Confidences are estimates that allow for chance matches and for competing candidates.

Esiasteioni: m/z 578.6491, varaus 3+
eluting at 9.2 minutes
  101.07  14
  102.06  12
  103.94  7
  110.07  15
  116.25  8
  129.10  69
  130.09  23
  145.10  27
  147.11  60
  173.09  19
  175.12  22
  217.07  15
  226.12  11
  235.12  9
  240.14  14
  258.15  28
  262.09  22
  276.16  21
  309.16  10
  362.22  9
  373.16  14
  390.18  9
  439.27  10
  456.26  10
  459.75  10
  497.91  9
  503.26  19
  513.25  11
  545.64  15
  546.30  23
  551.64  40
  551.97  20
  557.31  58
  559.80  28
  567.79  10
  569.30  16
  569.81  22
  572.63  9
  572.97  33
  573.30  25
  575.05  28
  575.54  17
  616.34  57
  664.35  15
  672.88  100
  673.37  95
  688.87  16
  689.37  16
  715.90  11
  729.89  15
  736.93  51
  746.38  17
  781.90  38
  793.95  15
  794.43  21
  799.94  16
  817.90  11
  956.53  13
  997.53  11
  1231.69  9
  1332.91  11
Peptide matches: {"M[+15.9949]NKILAERTGQSIEK": 0.99}
Molecular formula: C72H128N22O25S | Backbone bonds with an ion: 8 of 14 | Organism: Acididesulfobacillus acetoxydans | Residues whose order the peaks leave open: A6-E7, R8-I13
Ion assignments:
101.07,imm. Q
102.06,imm. E
129.10,y1-H2O
130.09,y1-NH3
147.11,y1
258.15,y2-H2O
262.09,b2
276.16,y2
373.16,b3-NH3
390.18,b3
439.27,b4-CH4SO
459.75,y8++
503.26,b4
557.31,precursor-CH4SO+++
559.80,y10++
572.97,precursor-NH3+++
616.34,b5
664.35,b12-H2O++
672.88,y12++
729.89,b13++
736.93,y13++
793.95,y14++
794.43,b14++
1231.69,y11

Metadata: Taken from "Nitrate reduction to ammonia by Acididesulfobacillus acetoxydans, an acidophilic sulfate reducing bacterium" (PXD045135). The origin of the sample is Acididesulfobacillus acetoxydans. Sample conditions: strain: DSM 29876; material: cells; medium: anoxic basal medium with glycerol and yeast extract; time: mid-exponential phase; treatment: sulfate as electron acceptor (20 mM sulfate). Digestion of the proteins employed trypsin. Instrument: Orbitrap Exploris 480, HCD.